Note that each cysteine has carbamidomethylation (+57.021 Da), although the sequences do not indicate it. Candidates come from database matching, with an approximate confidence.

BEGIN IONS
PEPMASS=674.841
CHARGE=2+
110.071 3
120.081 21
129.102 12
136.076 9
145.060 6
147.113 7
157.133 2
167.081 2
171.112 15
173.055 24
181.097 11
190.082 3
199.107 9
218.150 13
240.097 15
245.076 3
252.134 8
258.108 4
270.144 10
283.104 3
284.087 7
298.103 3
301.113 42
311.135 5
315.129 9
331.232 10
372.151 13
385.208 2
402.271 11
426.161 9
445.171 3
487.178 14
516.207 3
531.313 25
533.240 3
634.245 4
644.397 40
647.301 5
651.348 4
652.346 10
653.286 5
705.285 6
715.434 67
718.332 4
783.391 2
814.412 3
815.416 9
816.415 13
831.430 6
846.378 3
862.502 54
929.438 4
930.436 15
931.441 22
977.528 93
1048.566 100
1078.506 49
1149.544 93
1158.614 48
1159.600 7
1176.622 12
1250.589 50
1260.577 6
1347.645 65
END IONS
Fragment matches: y1 +K 147.11 | y2 +A 218.15 | y3 +L 331.23 | y4 +A 402.27 | y5 +E 531.31 | y6 +I 644.40 | y7 +A 715.43 | y8 +F 862.50 | y9 +D 977.53 | y10 +A 1048.57 | y11 +Q 1176.62 | b1 +(carb)-E 173.06 | b2 +Q 301.11 | b3 +A 372.15 | b4 +D 487.18 | b5 +F 634.25 | b6 +A 705.29 | y1-H2O 129.10 | y11-H2O 1158.61 | y11-NH3 1159.60 | b2-H2O 283.10 | b2-NH3 284.09 | a1 145.06 | internal-QAD 315.13 | internal-AIEA 385.21 | immonium F 120.08
Interpretation: (carb)-EQADFAIEALAK 80%; alternatively (carb)-EQADFALEALAK 10%
Mass alone cannot separate the I and L versions.
Observed mass: 1347.667 Da

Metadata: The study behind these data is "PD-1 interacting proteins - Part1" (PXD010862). The biological source of the sample is Mus musculus. Conditions of this sample: material: CD4+ effector T cells; extract: Strep-Tactin affinity purification of PD-1 complexes. Protease for the digest: trypsin. Note that the instrument was Orbitrap Fusion Lumos. Fragment peaks have been charge-reduced to 1+ wherever their charge could be determined.